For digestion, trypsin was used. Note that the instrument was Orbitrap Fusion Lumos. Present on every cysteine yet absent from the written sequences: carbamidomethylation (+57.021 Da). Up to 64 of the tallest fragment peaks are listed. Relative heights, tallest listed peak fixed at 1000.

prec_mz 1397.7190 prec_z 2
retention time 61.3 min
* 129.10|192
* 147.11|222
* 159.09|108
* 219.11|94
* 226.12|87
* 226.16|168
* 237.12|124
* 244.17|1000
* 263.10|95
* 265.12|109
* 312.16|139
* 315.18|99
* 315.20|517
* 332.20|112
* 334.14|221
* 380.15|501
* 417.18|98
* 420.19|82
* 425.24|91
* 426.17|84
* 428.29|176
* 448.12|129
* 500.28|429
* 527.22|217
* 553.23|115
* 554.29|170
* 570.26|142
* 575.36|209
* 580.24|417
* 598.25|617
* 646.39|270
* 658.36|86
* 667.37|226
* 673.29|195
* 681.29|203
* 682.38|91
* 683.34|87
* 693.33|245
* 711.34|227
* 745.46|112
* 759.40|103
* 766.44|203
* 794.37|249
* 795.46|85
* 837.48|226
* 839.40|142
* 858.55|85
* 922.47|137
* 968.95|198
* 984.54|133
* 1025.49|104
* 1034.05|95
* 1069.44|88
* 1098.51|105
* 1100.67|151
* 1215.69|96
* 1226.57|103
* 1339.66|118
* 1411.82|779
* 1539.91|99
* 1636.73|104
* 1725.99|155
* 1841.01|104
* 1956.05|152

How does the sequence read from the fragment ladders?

The precursor at m/z 1397.7190, charge 2+, has a neutral mass of 2793.423 Da.

y series from the C-terminal end, starting value H2O + H+ (19.018):
y1 147.11: +128.09 = K
y2 244.17: +97.06 = P
y3 315.20: +71.03 = A
y4 428.29: +113.09 = L/I
y5 575.36: +147.07 = F
y6 646.39: +71.03 = A
y7 745.46: +99.07 = V
y8 858.55: +113.09 = L/I
y10 1100.67: +242.12 = a mass that would fit E + L/I, or K + N, or N + Q
y11 1215.69: +115.02 = D
y13 1411.82: +196.13 = a mass that would fit P + V
y14 1539.91: +128.09 = K
y15 1725.99: +186.08 = W
y16 1841.01: +115.02 = D
y17 1956.05: +115.04 = a mass that would fit D
End of the y ladder to MH+: 838.38 = residues not identified by this step

The b ladder begins at 1.007 (a proton) and is read from the N-terminus:
b2 265.12: +264.11 = a mass that would fit T + Y
b3 380.15: +115.03 = D
b4 527.22: +147.07 = F
b5 598.25: +71.03 = A
b6 711.34: +113.09 = L/I
b7 839.40: +128.06 = Q
b9 1069.44: +230.04 = a mass that would fit D + D

Together the steps give {264.11}DFALQ{115.04}DWK{196.13}D{242.12}LVAFLAPK, with each open stretch written as its mass. L is written for L/I.

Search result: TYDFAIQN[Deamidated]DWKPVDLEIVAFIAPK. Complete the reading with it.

The gap of 264.11 is TY, calculated 264.111.
The gap of 115.04 is N[Deamidated], calculated 115.027.
The gap of 196.13 is PV, calculated 196.121.
The gap of 242.12 is LE, calculated 242.127.
Its calculated mass is 2793.427 Da, and the precursor gives 2793.423.

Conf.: 0.98
Explained peaks:
y1	147.11
y2	244.17
y3	315.20
y4	428.29
y5	575.36
y6	646.39
y7	745.46
y8	858.55
y10	1100.67
y11	1215.69
y13	1411.82
y14	1539.91
y15	1725.99
y16	1841.01
y17	1956.05
b2	265.12
b3	380.15
b4	527.22
b5	598.25
b6	711.34
b7	839.40
b9	1069.44
b16^2	968.95
b17^2	1025.49
y1-18	129.10
y2-18	226.16
y18-17^2	1034.05
b5-18	580.24
b6-18	693.33
a2	237.12
a5	570.26
a6	683.34
internal-FA	219.11
internal-DF	263.10
internal-PVD	312.16
internal-WK	315.18
internal-FAI	332.20
internal-DFA	334.14
internal-PVDL	425.24
internal-YDF	426.17
internal-PVDLE	554.29
internal-PVDLEI	667.37
imm(W)	159.09